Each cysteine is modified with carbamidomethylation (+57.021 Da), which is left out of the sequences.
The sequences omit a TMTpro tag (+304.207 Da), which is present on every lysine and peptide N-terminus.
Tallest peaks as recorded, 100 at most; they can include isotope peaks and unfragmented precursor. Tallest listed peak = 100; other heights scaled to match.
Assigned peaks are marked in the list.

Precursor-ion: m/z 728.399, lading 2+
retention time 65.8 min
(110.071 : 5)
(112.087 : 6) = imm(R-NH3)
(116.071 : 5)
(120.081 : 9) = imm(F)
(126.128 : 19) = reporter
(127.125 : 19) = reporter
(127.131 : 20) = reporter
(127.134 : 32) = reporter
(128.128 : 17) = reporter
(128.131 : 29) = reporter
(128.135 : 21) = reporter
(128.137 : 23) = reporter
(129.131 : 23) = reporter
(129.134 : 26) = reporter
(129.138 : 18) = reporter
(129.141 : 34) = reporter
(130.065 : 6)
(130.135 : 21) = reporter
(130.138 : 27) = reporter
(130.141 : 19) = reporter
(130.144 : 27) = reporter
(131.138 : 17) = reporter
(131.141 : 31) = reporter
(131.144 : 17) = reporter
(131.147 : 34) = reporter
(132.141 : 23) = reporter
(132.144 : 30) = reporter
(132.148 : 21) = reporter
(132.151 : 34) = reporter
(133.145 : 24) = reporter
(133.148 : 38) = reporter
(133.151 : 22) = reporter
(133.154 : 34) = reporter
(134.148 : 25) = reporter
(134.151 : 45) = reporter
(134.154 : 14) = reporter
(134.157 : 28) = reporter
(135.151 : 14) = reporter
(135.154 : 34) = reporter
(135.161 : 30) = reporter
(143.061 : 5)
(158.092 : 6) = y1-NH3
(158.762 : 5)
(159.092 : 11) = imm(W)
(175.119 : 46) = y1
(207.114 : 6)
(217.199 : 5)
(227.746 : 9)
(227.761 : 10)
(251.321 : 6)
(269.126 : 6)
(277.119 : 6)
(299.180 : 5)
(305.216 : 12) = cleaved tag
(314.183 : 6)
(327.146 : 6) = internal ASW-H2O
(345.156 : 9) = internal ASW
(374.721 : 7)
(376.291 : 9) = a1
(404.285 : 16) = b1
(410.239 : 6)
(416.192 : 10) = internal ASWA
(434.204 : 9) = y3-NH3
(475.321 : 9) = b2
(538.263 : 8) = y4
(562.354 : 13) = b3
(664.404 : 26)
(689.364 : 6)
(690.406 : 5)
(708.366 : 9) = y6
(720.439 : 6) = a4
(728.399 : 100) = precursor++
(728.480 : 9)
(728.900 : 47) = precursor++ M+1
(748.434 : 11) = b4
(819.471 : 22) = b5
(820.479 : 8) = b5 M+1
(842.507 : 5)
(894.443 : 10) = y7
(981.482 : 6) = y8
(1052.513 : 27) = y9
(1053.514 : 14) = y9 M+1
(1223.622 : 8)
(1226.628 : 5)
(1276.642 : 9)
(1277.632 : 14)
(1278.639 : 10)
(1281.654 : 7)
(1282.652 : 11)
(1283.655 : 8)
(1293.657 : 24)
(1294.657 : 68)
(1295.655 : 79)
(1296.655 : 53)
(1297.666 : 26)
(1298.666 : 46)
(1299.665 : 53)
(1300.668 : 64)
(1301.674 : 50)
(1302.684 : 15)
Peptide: VASWAVSFER
Confidence: 99%
Other possibilities: n/a
Mods: only the fixed ones
Monoisotopic mass: 1454.7843 Da
Explained intensity: 65%
Organism: Homo sapiens
Observed mass: 1454.783 Da
Residues the ladder does not order: S7-E9

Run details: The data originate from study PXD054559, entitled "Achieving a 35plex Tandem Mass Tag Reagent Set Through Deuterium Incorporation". The sample originates from Homo sapiens. Cell lysis in 8 M urea/EPPS, reduction (TCEP), alkylation (iodoacetamide), chloroform-methanol precipitation, Lys-C/trypsin digestion, TMTpro/TMTproD labelling with bridge channel, pooling, Sep-Pak desalting; Orbitrap Exploris 480 / Eclipse LC-MS/MS. Sample conditions: material: cells. The sample was digested using trypsin. MS/MS fragmentation: HCD.